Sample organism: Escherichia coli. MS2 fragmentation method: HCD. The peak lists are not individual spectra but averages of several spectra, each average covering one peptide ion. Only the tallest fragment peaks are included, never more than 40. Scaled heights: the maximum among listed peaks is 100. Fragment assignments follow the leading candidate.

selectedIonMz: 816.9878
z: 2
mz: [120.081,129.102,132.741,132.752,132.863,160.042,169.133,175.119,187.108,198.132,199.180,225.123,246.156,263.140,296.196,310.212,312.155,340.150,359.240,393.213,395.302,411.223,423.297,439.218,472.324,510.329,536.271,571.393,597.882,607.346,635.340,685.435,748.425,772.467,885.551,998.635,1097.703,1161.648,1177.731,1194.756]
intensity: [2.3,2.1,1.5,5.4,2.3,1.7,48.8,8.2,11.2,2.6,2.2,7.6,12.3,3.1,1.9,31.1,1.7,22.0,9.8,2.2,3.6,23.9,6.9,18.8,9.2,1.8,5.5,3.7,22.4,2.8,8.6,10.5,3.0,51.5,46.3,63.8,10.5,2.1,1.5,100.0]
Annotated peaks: {"175.119": "y(1)", "225.123": "b(2)", "246.156": "y(2)", "296.196": "int VPV", "310.212": "int PVL", "312.155": "a(3)", "340.150": "b(3)", "359.240": "y(3)", "411.223": "a(4)", "423.297": "int PVLL", "439.218": "b(4)", "472.324": "y(4)", "510.329": "int PVLLS", "536.271": "b(5)", "571.393": "y(5)", "597.882": "y(11) 2+", "607.346": "a(6)", "635.340": "b(6)", "685.435": "y(6)", "748.425": "b(7)", "772.467": "y(7)", "885.551": "y(8)", "998.635": "y(9)", "1097.703": "y(10)", "1161.648": "b(11)", "1177.731": "y(11)-NH3", "1194.756": "y(11)"}
Peptide candidates:
- Q[Gln->pyro-Glu]LDVPVLLSNVLIAR 0.99
Modifications: cyclisation to pyroglutamate on Q1; Formula: C75H129N19O21; Intensity explained: 85%; Protein's organism: Escherichia coli